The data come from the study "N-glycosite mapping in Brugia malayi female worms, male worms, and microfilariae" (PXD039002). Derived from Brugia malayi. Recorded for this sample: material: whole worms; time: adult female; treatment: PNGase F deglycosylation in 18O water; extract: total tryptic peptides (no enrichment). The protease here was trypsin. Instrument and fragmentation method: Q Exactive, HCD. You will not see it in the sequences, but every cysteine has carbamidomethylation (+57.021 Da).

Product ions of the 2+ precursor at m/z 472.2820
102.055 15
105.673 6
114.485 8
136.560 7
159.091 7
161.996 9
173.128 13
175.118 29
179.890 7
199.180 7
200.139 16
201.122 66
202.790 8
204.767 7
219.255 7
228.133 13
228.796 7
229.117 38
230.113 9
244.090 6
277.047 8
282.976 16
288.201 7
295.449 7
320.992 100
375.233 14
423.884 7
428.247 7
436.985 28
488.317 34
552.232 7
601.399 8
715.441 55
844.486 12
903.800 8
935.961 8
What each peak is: 175.118 = y(1) +R; 288.201 = y(2) +I; 375.233 = y(3) +S; 488.317 = y(4) +I; 601.399 = y(5) +I; 715.441 = y(6) +N; 844.486 = y(7) +E; 229.117 = b(2) +VE; 201.122 = a(2); 200.139 = NI-CO internal; 228.133 = NI internal; 244.090 = EN internal; 428.247 = NIIS internal; 102.055 = imm. E
Matches: {"VENIISIR": "99%"}
Modifications: none
Monoisotopic mass: 942.5498 Da
Mass error: -0.4 ppm
Intensity explained: 53%
Organism: Brugia malayi
Precursor neutral mass: 942.549 Da
Order taken from the database: none